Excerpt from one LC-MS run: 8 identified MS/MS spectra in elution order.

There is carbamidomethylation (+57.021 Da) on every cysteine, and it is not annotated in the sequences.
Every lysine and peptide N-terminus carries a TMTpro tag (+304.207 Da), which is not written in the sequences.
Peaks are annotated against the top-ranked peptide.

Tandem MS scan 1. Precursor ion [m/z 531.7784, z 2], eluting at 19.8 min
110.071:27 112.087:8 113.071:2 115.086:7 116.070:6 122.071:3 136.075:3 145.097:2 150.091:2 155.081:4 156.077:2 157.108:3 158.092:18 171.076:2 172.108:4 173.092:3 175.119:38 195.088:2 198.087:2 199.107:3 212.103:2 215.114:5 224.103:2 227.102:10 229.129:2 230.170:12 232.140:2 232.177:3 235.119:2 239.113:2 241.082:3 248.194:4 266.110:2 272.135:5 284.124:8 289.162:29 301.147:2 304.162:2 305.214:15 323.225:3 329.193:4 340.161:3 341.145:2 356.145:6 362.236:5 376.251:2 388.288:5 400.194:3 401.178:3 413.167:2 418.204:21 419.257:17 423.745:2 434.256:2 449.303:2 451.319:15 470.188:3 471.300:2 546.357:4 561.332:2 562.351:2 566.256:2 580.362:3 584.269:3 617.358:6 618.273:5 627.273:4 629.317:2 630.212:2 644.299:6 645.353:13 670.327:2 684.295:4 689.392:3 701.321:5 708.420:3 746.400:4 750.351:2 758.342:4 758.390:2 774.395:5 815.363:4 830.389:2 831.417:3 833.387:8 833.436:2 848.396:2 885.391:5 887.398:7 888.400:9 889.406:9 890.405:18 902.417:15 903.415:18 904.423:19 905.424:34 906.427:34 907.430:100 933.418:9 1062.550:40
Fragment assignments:
112.087,Imm-R-NH3
157.108,y(1)-H2O+
158.092,y(1)-NH3+
175.119,y(1)+
215.114,y(2)-NH3+
232.140,y(2)+
272.135,y(3)-NH3+
284.124,int. GPE
289.162,y(3)+
305.214,intact tag
356.145,int. PEE
362.236,b(1)+
400.194,y(4)-H2O+
401.178,y(4)-NH3+
413.167,int. GPEE
418.204,y(4)+
419.257,b(2)+
470.188,int. PEEGG
617.358,a(4)+
627.273,y(6)-NH3+
644.299,y(6)+
645.353,b(4)+
684.295,y(7)-NH3+
701.321,y(7)+
746.400,a(5)+
774.395,b(5)+
831.417,b(6)+
1062.550,precursor+
Top hit: GGPEEGGR, confident

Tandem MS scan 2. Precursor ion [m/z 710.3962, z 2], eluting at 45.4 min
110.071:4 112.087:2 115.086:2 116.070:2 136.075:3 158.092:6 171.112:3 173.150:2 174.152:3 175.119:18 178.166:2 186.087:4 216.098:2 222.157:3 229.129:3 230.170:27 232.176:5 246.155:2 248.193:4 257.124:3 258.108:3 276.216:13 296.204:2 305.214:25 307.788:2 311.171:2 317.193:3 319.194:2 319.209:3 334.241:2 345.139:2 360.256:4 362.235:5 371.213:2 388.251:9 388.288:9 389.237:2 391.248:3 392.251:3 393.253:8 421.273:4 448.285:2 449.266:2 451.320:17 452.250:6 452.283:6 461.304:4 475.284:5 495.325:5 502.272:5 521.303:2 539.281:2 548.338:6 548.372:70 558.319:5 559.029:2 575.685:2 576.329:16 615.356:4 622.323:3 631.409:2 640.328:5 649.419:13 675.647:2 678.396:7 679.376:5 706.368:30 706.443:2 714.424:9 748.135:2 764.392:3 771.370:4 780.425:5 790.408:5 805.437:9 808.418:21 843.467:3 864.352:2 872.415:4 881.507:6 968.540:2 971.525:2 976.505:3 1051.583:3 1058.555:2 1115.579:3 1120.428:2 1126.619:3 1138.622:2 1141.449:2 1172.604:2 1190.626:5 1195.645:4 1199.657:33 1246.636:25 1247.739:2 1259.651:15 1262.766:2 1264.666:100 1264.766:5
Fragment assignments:
112.087,Imm-R-NH3
158.092,y(1)-NH3+
175.119,y(1)+
229.129,y(2)-NH3+
246.155,y(2)+
305.214,intact tag
317.193,y(3)+
334.241,a(1)+
362.235,b(1)+
421.273,a(2)+
449.266,b(2)+
502.272,y(5)+
615.356,y(6)+
706.368,b(4)+
714.424,y(7)+
805.437,b(5)+
843.467,y(8)+
971.525,y(9)+
1058.555,y(10)+
Top hit: GSQEVLGQAAR, fairly confident
Probably mixed in: M(+15.99)STMTPK, 2+, precursor 710.40. Ions: y(1)+ 451.320, b(2)+ 539.281, y(2)+ 548.372, b(3)+ 640.328, y(3)+ 649.419, b(4)+ 771.370, b(5)+ 872.415, y(5)+ 881.507, y(6)+ 968.540

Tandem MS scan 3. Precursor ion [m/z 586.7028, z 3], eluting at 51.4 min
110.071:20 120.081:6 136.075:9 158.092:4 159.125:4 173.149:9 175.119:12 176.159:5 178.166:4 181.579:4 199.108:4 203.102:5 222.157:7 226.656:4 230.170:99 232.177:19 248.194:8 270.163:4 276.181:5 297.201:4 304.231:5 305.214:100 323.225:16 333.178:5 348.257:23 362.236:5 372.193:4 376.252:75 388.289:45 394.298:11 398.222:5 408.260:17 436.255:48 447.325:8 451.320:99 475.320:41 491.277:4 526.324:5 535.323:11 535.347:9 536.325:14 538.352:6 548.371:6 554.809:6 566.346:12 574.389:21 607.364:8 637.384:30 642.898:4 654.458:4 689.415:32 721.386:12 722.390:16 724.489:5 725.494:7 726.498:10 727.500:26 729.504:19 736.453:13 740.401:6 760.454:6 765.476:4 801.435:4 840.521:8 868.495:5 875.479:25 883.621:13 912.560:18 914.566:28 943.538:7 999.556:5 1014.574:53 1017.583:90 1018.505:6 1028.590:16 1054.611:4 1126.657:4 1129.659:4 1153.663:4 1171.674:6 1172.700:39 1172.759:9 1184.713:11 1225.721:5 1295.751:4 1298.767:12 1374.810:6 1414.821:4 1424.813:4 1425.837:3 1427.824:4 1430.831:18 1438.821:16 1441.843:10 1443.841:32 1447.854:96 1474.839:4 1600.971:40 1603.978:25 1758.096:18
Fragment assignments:
305.214,intact tag
348.257,a(1)+
376.252,b(1)+
447.325,a(2)+
451.320,y(1)+
475.320,b(2)+
535.347,y(4)++
574.389,b(3)+
689.415,b(4)+
760.454,b(5)+
875.479,b(6)+
883.621,y(2)+
1184.713,y(5)+
1758.096,precursor+
Top hit: AVVDADKK, confident

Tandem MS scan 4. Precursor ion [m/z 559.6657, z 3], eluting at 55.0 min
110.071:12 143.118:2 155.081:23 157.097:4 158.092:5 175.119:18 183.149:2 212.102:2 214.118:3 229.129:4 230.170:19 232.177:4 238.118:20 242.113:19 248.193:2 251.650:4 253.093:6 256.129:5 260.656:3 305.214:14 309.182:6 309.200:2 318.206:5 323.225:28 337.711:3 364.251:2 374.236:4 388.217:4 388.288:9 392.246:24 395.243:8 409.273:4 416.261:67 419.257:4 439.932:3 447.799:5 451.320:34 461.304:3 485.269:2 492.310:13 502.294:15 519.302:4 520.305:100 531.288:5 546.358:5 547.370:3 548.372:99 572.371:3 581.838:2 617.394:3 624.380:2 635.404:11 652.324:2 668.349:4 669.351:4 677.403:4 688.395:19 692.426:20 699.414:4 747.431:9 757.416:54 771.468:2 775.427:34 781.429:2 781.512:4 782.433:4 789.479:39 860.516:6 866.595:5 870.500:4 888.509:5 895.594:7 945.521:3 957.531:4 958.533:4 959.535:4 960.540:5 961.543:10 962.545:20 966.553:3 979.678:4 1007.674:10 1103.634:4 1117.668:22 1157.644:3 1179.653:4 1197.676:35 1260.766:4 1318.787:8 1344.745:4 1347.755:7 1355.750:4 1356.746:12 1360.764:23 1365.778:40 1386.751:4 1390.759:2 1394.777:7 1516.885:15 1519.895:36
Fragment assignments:
155.081,int. PG
238.118,int. PAS-H2O
242.113,int. PGS
256.129,int. PAS
305.214,intact tag
309.200,y(3)-H2O++
318.206,y(3)++
337.711,y(4)-H2O++
364.251,a(1)+
392.246,b(1)+
395.243,y(5)++
451.320,y(1)+
492.310,a(2)+
502.294,b(2)-H2O+
520.305,b(2)+
548.372,y(2)+
617.394,y(3)-H2O+
635.404,y(3)+
688.395,b(4)+
692.426,y(4)+
747.431,a(5)+
757.416,b(5)-H2O+
771.468,y(5)-H2O+
775.427,b(5)+
789.479,y(5)+
860.516,a(6)+
870.500,b(6)-H2O+
888.509,b(6)+
Top hit: SQPASIPGSPK, confident

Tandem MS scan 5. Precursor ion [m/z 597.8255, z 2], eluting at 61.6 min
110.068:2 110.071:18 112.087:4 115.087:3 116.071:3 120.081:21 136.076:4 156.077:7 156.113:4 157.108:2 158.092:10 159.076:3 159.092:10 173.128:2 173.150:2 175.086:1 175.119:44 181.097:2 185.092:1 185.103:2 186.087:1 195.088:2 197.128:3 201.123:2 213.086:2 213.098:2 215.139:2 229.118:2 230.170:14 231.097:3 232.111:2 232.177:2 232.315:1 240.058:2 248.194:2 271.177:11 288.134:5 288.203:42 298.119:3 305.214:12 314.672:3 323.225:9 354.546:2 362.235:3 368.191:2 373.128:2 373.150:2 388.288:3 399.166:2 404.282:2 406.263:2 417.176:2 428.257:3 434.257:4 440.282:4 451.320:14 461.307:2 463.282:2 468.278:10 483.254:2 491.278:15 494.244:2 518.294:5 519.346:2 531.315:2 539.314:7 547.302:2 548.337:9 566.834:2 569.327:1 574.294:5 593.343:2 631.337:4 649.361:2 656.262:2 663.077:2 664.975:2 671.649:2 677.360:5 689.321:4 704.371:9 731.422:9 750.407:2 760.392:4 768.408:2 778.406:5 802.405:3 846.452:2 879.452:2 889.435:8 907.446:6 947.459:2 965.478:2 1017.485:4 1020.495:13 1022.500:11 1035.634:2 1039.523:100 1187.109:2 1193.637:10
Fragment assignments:
112.087,Imm-R-NH3
157.108,y(1)-H2O+
158.092,y(1)-NH3+
159.092,Imm-W
175.119,y(1)+
271.177,y(2)-NH3+
288.203,y(2)+
305.214,intact tag
362.235,b(1)+
399.166,int. EWT-H2O
417.176,int. EWT
463.282,a(2)+
491.278,b(2)+
518.294,y(4)+
649.361,a(3)+
677.360,b(3)+
704.371,y(5)+
750.407,a(4)+
760.392,b(4)-H2O+
778.406,b(4)+
879.452,a(5)+
889.435,b(5)-H2O+
907.446,b(5)+
Top hit: GEWTELR, confident

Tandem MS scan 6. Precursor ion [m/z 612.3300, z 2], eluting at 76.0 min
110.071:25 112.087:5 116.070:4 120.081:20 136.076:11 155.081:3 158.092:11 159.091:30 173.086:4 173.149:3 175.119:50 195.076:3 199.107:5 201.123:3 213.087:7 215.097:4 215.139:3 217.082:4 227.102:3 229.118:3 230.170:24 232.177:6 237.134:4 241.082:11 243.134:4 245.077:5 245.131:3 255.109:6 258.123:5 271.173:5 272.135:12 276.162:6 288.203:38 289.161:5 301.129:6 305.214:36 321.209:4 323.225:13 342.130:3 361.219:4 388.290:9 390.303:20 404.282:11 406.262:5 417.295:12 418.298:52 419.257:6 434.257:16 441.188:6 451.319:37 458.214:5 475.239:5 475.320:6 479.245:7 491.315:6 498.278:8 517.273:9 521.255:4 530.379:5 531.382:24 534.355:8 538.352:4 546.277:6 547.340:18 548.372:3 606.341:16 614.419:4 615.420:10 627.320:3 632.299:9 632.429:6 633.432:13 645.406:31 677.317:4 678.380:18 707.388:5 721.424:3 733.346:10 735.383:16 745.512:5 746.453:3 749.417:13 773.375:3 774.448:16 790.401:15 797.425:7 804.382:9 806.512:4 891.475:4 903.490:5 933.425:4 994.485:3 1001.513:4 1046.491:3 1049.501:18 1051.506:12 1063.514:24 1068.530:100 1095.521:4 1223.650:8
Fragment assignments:
112.087,Imm-R-NH3
158.092,y(1)-NH3+
159.091,Imm-W
175.119,y(1)+
272.135,y(2)-NH3+
289.161,y(2)+
305.214,intact tag
406.262,a(1)+
434.257,b(1)+
458.214,y(3)-NH3+
475.239,y(3)+
546.277,y(4)+
547.340,b(2)+
677.317,y(5)+
678.380,b(3)+
721.424,a(4)+
749.417,b(4)+
773.375,y(6)-NH3+
790.401,y(6)+
1223.650,precursor+
Top hit: ELMAWNR, confident
Probably mixed in: LLDEEEATDNDLR, 3+, precursor 612.98. Ions: y(2)+ 288.203, y(4)+ 517.273, b(2)+ 531.382, y(5)+ 632.299, y(6)+ 733.346, y(7)+ 804.382, y(8)+ 933.425

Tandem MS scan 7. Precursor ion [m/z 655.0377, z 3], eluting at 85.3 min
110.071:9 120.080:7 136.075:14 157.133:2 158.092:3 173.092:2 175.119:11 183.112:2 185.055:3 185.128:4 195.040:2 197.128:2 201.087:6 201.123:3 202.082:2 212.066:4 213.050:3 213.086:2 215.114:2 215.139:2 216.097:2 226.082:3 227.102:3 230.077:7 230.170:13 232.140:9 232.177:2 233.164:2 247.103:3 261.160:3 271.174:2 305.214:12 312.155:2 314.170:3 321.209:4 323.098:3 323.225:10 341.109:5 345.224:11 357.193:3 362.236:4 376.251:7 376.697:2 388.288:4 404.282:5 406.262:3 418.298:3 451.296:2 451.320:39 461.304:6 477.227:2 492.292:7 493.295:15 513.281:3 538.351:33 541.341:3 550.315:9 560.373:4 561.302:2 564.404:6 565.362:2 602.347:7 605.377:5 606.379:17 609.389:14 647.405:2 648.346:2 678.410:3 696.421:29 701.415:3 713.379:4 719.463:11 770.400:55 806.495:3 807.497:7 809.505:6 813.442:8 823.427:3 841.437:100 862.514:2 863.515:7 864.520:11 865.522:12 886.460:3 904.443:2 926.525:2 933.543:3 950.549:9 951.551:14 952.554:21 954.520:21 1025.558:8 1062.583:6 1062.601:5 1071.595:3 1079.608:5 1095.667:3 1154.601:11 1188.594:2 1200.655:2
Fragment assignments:
136.075,Imm-Y
157.133,int. AL-CO
173.092,int. AE-CO
183.112,int. IS-H2O
185.128,int. AL
201.087,int. AE
201.123,int. IS
305.214,intact tag
314.170,int. LAE
406.262,b(1)+
451.320,y(1)+
538.351,y(2)+
550.315,b(3)+
609.389,y(3)+
678.410,y(4)-H2O+
696.421,y(4)+
713.379,b(4)+
770.400,b(5)+
809.505,y(5)+
813.442,a(6)+
823.427,b(6)-H2O+
841.437,b(6)+
926.525,a(7)+
954.520,b(7)+
1025.558,b(8)+
1154.601,b(9)+
Top hit: TGSYGALAEISASK, confident

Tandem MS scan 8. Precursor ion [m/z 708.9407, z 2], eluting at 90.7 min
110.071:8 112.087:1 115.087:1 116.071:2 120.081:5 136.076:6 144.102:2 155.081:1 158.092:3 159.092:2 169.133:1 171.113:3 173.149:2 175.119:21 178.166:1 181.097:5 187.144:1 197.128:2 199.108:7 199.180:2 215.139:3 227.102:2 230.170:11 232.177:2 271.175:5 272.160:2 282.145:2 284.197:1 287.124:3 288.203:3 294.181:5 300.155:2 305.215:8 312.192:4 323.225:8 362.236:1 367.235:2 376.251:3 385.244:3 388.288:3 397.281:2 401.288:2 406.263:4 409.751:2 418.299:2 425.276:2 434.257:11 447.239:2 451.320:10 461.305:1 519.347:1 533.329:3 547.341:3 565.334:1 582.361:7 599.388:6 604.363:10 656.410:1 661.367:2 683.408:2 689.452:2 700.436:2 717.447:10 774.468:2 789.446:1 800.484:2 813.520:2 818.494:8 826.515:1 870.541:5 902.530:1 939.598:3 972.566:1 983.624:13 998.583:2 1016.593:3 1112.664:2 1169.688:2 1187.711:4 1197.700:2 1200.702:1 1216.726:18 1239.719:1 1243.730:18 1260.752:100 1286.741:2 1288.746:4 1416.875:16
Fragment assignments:
112.087,Imm-R-NH3
158.092,y(1)-NH3+
175.119,y(1)+
271.175,y(2)-NH3+
272.160,int. GIT
282.145,int. TPT-H2O
284.197,int. LGI
288.203,y(2)+
294.181,int. ITP-H2O
300.155,int. TPT
305.215,intact tag
312.192,int. ITP
385.244,int. LGIT
401.288,y(3)+
406.263,a(1)+
425.276,int. PTII
434.257,b(1)+
519.347,a(2)+
547.341,b(2)+
582.361,y(5)-NH3+
599.388,y(5)+
604.363,b(3)+
683.408,y(6)-NH3+
689.452,a(4)+
700.436,y(6)+
717.447,b(4)+
800.484,b(5)-H2O+
813.520,y(7)+
818.494,b(5)+
870.541,y(8)+
983.624,y(9)+
998.583,b(7)-H2O+
1016.593,b(7)+
1416.875,precursor+
Top hit: ELGITPTIIR, confident

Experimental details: In terms of species, the sample is from Mus musculus. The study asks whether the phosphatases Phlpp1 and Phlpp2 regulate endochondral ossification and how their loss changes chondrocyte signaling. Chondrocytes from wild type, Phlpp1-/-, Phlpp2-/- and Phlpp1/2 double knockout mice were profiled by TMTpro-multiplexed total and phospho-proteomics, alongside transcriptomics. Cell lysis in SDS/TEAB, S-trap trypsin digestion, TMTpro labelling, basic pH fractionation into 12 concatenated fractions; part analysed as total proteome, rest Fe-NTA phosphopeptide enriched; nanoLC C18 120 min gradient, Orbitrap Eclipse DDA. Protease: trypsin.